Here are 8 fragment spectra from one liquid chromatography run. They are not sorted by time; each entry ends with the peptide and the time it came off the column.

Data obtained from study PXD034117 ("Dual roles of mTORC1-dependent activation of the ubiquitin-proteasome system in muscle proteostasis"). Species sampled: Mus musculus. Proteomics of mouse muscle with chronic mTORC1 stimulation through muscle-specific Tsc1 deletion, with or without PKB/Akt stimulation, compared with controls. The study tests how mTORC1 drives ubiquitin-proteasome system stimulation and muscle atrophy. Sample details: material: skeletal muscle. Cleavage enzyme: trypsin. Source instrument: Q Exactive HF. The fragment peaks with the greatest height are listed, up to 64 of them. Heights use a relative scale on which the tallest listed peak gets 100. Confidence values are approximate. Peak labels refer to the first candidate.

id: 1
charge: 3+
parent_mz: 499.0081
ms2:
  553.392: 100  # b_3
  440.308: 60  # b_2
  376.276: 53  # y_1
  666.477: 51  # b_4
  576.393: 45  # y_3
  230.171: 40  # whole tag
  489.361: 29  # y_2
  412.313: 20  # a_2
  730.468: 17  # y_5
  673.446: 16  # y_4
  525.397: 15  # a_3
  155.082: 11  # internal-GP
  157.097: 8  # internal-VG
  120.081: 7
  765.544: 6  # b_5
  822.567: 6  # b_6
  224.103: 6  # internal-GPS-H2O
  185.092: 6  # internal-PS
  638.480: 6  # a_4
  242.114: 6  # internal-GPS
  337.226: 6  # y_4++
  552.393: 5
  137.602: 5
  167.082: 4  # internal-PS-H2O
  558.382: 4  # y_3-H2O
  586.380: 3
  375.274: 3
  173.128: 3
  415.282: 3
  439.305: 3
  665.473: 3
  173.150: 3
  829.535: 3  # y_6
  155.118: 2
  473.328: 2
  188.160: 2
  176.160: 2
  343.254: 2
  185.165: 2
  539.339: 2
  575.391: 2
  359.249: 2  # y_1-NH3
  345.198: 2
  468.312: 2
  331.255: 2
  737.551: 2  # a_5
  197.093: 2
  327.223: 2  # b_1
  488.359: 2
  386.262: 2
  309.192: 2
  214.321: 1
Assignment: [+229.1629]-PIILVGPSLK[+229.1629]
Match confidence: 0.99
Recorded at 76.0 min

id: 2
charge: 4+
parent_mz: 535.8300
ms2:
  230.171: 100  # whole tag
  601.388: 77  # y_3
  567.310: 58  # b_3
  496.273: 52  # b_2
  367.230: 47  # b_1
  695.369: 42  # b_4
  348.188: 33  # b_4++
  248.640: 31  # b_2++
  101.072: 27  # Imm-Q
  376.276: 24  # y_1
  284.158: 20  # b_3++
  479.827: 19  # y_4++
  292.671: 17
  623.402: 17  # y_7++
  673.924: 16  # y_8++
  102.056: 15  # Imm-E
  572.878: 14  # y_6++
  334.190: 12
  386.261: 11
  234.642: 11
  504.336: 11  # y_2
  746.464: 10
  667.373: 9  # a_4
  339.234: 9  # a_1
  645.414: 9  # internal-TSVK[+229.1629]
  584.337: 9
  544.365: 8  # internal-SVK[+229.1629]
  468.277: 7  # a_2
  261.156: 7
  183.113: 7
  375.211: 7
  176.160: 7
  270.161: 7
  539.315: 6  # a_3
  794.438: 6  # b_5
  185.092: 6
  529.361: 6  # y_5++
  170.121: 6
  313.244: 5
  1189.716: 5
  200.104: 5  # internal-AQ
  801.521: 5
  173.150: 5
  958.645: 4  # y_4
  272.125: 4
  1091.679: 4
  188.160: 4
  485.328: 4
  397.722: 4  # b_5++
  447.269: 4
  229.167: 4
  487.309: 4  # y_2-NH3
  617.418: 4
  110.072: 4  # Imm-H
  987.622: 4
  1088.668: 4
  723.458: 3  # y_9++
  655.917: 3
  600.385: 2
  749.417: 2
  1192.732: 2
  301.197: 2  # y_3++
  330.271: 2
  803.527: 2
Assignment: [+229.1629]-HEAQVTTSVK[+229.1629]PQK[+229.1629]
Match confidence: 0.90
Recorded at 25.9 min

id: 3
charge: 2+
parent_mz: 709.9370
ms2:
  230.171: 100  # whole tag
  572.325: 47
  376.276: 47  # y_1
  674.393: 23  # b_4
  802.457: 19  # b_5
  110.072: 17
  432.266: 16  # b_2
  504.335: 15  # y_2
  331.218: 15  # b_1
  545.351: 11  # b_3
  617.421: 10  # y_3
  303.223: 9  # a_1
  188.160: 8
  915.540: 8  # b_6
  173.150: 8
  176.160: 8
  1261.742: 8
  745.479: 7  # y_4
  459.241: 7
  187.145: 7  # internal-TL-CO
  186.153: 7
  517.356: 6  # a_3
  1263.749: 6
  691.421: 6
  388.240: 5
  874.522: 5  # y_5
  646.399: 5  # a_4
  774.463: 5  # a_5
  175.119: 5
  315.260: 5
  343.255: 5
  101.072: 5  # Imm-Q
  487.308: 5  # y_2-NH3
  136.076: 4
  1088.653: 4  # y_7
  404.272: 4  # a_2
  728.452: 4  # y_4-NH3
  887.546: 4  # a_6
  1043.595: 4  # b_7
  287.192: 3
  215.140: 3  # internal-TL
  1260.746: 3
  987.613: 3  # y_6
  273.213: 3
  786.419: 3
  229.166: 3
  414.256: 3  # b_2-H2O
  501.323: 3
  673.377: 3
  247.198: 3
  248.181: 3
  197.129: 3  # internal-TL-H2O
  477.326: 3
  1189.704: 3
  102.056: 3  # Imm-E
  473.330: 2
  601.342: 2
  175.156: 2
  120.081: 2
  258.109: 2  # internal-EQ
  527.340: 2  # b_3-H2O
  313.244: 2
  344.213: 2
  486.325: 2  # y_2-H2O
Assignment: [+229.1629]-TTLEQLQK[+229.1629]
Match confidence: 0.99
Recorded at 43.6 min

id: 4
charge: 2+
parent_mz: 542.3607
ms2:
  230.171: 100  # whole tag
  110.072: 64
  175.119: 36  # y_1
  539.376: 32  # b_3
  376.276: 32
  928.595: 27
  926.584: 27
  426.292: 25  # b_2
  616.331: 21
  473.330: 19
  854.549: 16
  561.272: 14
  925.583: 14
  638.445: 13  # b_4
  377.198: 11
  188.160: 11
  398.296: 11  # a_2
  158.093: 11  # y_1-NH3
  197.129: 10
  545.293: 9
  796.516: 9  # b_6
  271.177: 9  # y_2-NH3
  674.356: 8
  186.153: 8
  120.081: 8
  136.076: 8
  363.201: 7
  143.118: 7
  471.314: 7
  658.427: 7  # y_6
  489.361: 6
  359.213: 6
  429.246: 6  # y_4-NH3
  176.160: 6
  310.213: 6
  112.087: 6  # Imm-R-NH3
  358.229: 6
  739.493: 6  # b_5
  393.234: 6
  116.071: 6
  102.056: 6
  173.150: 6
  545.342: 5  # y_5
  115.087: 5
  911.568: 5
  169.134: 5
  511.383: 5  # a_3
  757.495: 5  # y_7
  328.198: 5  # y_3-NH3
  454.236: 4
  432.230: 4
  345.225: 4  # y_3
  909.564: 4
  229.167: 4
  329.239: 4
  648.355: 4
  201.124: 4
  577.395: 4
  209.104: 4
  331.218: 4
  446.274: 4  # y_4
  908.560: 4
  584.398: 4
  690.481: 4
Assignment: [+229.1629]-PVIVTGLR
Match confidence: 0.98
Recorded at 56.5 min

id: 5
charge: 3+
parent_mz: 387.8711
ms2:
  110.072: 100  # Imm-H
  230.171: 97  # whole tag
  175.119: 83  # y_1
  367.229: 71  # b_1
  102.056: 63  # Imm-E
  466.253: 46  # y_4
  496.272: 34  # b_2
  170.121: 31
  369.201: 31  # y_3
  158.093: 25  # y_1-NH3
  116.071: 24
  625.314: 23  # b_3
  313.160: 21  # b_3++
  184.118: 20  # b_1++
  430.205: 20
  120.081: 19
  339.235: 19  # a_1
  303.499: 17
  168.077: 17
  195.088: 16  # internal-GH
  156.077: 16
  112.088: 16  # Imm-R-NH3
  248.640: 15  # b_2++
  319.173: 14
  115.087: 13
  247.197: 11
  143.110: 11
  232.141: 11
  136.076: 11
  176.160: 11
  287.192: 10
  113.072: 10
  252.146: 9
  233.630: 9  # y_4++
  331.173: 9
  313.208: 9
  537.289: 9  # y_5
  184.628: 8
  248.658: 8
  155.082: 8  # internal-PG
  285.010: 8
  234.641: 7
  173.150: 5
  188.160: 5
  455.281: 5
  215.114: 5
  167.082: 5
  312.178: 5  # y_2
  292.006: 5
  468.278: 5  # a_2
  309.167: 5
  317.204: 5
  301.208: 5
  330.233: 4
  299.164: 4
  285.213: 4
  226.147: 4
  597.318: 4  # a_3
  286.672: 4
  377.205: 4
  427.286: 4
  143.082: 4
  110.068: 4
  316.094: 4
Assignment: [+229.1629]-HEEAPGHR
Match confidence: 0.99
Recorded at 9.6 min

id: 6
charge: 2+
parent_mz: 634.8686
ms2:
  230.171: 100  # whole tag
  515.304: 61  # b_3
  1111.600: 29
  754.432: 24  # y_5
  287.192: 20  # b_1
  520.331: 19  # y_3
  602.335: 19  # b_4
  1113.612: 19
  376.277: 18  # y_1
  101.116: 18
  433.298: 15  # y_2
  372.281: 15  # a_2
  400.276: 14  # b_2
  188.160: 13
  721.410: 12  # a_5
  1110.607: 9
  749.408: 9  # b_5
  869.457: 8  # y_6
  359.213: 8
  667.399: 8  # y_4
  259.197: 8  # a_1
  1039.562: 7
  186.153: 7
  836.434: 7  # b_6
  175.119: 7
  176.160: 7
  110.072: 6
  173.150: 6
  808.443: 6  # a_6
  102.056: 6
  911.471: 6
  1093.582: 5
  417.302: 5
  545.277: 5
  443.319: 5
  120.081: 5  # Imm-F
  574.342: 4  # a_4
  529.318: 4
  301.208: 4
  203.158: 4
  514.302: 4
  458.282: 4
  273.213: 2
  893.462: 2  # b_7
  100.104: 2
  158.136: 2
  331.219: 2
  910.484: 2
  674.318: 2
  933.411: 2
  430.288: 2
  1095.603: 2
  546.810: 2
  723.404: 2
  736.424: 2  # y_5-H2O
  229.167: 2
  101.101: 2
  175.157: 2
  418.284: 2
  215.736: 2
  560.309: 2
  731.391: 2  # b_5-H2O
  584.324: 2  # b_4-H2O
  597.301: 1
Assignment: [+229.1629]-GLDSFSGK[+229.1629]
Match confidence: 0.99
Recorded at 42.5 min

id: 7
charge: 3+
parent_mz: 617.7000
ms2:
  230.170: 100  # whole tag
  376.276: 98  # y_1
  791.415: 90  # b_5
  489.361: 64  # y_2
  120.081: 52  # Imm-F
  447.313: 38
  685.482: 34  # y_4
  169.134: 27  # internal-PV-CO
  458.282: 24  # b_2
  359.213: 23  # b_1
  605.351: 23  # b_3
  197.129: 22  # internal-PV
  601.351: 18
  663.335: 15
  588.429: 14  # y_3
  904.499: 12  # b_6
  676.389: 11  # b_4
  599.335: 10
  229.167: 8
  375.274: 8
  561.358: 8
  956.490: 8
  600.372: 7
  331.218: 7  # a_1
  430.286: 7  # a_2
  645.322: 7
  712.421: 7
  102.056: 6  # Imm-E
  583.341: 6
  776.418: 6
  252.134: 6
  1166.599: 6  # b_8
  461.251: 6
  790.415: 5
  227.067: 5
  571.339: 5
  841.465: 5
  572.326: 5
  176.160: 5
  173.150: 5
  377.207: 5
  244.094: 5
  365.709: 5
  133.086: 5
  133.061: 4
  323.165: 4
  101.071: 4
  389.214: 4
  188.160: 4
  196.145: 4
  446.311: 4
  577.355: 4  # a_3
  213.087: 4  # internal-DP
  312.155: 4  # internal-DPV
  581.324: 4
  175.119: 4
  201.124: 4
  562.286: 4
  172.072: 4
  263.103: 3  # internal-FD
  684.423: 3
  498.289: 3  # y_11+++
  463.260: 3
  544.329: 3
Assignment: [+229.1629]-EVFADLFDPVIK[+229.1629]
Match confidence: 0.90
Recorded at 92.9 min

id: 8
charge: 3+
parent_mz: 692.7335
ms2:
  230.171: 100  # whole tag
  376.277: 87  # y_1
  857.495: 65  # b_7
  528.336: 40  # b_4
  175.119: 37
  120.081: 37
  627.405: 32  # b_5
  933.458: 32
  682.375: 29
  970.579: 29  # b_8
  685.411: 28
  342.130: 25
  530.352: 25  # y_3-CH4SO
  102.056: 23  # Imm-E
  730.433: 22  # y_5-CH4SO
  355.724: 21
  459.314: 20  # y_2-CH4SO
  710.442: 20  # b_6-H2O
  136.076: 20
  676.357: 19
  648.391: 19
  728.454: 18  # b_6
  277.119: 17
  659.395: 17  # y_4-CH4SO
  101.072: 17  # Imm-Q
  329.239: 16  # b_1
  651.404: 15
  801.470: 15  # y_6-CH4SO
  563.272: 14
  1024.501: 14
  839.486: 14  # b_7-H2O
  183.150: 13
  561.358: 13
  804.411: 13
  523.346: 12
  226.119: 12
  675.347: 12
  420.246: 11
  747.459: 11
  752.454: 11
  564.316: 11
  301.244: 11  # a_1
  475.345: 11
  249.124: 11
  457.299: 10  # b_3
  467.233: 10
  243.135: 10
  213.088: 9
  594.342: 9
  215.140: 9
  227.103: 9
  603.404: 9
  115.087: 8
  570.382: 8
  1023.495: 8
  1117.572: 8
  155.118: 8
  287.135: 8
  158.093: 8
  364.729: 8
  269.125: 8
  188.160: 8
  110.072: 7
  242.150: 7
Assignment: [+229.1629]-VAGAVTELIQAAEAM[+15.9949]K[+229.1629]
Match confidence: 0.99
Recorded at 90.3 min